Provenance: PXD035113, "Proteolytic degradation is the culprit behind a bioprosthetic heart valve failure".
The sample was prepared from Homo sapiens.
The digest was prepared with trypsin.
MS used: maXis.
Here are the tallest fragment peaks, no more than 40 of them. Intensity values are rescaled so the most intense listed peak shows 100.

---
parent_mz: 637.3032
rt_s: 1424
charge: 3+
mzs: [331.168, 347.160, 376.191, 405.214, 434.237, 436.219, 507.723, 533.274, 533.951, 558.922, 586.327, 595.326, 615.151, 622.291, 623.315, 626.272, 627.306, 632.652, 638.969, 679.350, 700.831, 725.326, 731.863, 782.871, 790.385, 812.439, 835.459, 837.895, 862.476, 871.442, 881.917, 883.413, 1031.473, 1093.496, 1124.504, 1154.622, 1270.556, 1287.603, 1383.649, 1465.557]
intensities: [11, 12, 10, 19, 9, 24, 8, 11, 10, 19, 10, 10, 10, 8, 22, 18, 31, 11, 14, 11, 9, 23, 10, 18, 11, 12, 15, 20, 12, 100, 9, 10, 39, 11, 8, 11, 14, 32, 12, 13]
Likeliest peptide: FAQYLQQC(+57.02)PFEDHVK 90%
Mods: carbamidomethylation on C8
Chemical formula: C87H124N22O25S
Calculated monoisotopic mass: 1908.8829 Da
Share of listed intensity explained: 57%
Backbone bonds with an ion: 6 of 14
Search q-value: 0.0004
Protein match: Albumin (ALB, P02768)
Residues: 51-65
Taxon: Homo sapiens
Precursor neutral mass: 1908.888 Da
Termini: one end was not made by the enzyme
Order not fixed by the main ion series: A2-Y4, P9-F10, E11-K15
Ions assigned:
405.214	internal QYL
436.219	y7 2+
507.723	y8-NH3 2+
533.274	internal QYLQ
595.326	a5
623.315	b5
627.306	y5
700.831	y11 2+
725.326	internal PFEDHV
837.895	y13-NH3 2+
871.442	y7
881.917	y14 2+
1031.473	y8
1270.556	y10-NH3
1287.603	y10
1383.649	y11-NH3